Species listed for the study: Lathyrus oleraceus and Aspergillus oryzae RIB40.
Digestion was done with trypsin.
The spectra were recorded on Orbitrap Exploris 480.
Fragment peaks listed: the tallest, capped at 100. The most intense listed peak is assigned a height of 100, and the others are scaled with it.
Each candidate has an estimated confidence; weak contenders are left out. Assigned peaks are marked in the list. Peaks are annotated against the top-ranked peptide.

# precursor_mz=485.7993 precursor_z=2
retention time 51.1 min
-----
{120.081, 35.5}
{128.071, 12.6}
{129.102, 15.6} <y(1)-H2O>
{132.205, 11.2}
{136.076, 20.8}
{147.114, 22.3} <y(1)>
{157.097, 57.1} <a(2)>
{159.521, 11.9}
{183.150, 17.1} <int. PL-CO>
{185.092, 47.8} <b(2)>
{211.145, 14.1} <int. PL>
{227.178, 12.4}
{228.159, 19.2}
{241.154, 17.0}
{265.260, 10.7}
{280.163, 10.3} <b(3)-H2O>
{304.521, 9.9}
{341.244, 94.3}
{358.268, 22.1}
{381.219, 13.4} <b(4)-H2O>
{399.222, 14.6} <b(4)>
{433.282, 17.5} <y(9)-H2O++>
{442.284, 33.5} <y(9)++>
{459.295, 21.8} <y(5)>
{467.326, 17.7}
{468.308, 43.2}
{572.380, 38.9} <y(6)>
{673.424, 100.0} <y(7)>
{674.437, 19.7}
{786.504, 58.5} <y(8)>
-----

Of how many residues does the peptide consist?
It contains 10 residues.

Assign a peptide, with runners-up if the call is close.
SPLTIGAALK
Est. probability: 99%
Lower-ranked matches: n/a

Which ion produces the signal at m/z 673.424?
m/z 673.424 is due to y(7), that is, the last 7 residues (TIGAALK), charge 1+.

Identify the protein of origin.
Probable alpha-galactosidase D (aglD, Q2UI87, Aspergillus oryzae), residues 279 to 288.